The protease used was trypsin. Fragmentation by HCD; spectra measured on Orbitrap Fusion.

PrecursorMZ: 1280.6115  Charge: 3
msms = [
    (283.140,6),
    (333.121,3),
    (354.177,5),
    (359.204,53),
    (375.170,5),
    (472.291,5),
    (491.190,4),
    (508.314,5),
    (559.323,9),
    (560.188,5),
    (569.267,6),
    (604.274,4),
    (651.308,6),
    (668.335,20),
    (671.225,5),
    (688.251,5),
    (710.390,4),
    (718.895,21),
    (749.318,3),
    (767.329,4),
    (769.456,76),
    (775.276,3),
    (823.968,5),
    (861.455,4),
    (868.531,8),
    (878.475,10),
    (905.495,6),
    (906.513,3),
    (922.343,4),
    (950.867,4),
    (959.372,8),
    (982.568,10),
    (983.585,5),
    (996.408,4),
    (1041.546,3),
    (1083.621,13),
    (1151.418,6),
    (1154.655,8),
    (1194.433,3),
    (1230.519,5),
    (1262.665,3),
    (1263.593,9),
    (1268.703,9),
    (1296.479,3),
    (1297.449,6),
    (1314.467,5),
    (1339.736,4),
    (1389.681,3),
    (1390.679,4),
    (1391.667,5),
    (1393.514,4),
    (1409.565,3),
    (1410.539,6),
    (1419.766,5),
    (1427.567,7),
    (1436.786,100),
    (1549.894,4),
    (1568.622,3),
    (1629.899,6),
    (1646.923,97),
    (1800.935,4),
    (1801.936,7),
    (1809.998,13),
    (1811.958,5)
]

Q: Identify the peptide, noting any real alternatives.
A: NDTNDQSFNDYLSAANM(+15.99)LYPIPANATNVPISIPSR [very strong, 99%]

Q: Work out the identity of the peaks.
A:
  283.14 internal-PAN
  333.12 internal-ANM(+15.99)
  354.18 internal-PANA
  359.20 y(3)
  375.17 internal-NM(+15.99)L
  472.29 y(4)
  508.31 internal-PISIP
  559.32 y(5)
  560.19 b(5)
  569.27 internal-PANATN
  671.23 b(6)-NH3
  688.25 b(6)
  710.39 y(14)-NH3^2
  718.90 y(14)^2
  769.46 y(7)
  775.28 b(7)
  823.97 y(16)^2
  868.53 y(8)
  905.50 y(17)^2
  922.34 b(8)
  982.57 y(9)
  1083.62 y(10)
  1151.42 b(10)
  1154.66 y(11)
  1268.70 y(12)
  1296.48 b(11)-H2O
  1297.45 b(11)-NH3
  1314.47 b(11)
  1339.74 y(13)
  1409.57 b(12)-H2O
  1410.54 b(12)-NH3
  1419.77 y(14)-NH3
  1427.57 b(12)
  1436.79 y(14)
  1549.89 y(15)
  1568.62 b(14)-NH3
  1629.90 y(16)-NH3
  1646.92 y(16)
  1810.00 y(17)